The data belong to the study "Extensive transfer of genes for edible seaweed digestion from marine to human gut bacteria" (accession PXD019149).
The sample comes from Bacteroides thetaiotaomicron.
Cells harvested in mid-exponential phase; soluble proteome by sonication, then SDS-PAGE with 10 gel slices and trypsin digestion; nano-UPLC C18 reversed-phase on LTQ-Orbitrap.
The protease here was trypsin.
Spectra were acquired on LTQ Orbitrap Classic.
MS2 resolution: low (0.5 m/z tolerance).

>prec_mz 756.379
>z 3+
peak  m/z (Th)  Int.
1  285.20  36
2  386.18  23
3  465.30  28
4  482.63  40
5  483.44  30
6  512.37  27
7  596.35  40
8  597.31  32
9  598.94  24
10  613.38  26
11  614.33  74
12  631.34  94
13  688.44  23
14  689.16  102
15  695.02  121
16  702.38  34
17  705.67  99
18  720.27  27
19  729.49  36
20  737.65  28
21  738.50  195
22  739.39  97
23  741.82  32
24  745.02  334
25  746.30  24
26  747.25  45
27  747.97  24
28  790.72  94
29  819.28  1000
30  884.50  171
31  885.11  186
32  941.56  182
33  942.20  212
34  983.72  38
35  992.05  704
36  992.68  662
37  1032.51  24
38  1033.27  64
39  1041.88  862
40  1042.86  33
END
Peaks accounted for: 598.94 y11^2, 705.67 y13^2, 790.72 y15^2, 819.28 y16^2, 884.50 y17^2, 941.56 y18^2, 992.05 y19^2, 1041.88 y20^2, 695.02 y20^3, 285.20 b3, 386.18 b4, 631.34 b6, 688.44 b7, 613.38 b6-H2O, 614.33 b6-NH3
Sequence: GQVTNMGAVNVMTGVYTGRSPK
Posterior probability: 0.90
Mods: none | Elemental formula: C95H159N29O31S2 | Explained intensity: 60% | Bonds covered: 8 of 21 | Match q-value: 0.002 | From protein: Phosphoenolpyruvate carboxykinase (ATP) (pckA, Q8A414) | Protein positions: 41-62 | Species: Bacteroides thetaiotaomicron | Measured neutral mass: 2266.115 Da | Order not shown by the fragments: G1-Q2, A8-V9, N10-V11, M12-K22